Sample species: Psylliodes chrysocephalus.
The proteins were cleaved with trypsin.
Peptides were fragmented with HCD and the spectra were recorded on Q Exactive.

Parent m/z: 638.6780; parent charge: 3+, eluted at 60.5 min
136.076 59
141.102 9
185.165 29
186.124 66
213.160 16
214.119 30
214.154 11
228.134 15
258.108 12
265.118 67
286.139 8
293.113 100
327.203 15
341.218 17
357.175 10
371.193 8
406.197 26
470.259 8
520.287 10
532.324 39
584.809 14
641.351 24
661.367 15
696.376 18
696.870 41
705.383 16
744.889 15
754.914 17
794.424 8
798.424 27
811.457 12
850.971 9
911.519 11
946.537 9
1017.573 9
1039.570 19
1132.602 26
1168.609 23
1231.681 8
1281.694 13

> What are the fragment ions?
532.324 is y4+, 661.367 is y5+, 798.424 is y6+, 1039.570 is y9+, 520.287 is y9++, 1168.609 is y10+, 584.809 is y10++, 1281.694 is y11+, 641.351 is y11++, 705.383 is y12++, 754.914 is y13++, 811.457 is y14++, 293.113 is b2+, 406.197 is b3+, 696.376 is y12-H2O++, 696.870 is y12-NH3++, 265.118 is a2+, 185.165 is internal-LV-CO, 213.160 is internal-LV, 228.134 is internal-VQ, 258.108 is internal-EGA, 341.218 is internal-LVQ, 371.193 is internal-QIE, 470.259 is internal-ELVQ, 136.076 is imm(Y)

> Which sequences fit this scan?
YELVQIEGAIHEPIFR, confident, 99%

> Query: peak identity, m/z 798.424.
You are looking at y6+ at m/z 798.424, which corresponds to the last 6 residues (HEPIFR), charge 1+.

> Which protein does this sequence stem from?
DRBM domain-containing protein (PSYICH_LOCUS886, A0A9P0G787), residues 84 to 99.

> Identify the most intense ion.
The annotation at m/z 293.113 is b2+, which stands for the first 2 residues (YE), charge 1+.